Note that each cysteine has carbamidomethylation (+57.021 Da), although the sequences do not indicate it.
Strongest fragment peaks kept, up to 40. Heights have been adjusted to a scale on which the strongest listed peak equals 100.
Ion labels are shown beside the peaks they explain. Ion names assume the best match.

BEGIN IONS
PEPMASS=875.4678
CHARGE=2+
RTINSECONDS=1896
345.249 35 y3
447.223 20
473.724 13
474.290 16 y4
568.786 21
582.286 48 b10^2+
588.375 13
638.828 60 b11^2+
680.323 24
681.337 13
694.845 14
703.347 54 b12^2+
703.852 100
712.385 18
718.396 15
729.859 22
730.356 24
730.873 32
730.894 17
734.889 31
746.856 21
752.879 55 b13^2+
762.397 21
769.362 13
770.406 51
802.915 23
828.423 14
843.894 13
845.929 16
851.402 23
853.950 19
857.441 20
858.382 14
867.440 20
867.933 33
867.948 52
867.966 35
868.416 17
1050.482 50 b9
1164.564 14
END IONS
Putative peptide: VTDRYTNAEILEVVK 90%
Mods: none; Molecular formula: C77H128N20O26; Monoisotopic mass: 1748.9309 Da; Mass error: -5.6 ppm; Intensity explained: 28%; Bonds covered: 5 of 14; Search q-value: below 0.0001; Protein: Peptidase M20 (NU08_1999, A0A444VZV3); Position in protein: 250-264; Measured neutral mass: 1748.921 Da; Stretches of unproven order: V1-E9, V14-K15

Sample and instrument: The sample was sourced from Flavobacterium sp. F52. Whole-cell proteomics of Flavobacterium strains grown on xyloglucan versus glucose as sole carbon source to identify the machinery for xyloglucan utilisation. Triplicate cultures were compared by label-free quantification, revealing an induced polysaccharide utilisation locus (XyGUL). Conditions of this sample: strain: DSM2064 (UW101); material: whole cells; medium: minimal A medium with glucose. Digestion of the proteins employed trypsin. Instrument of acquisition: Orbitrap Fusion.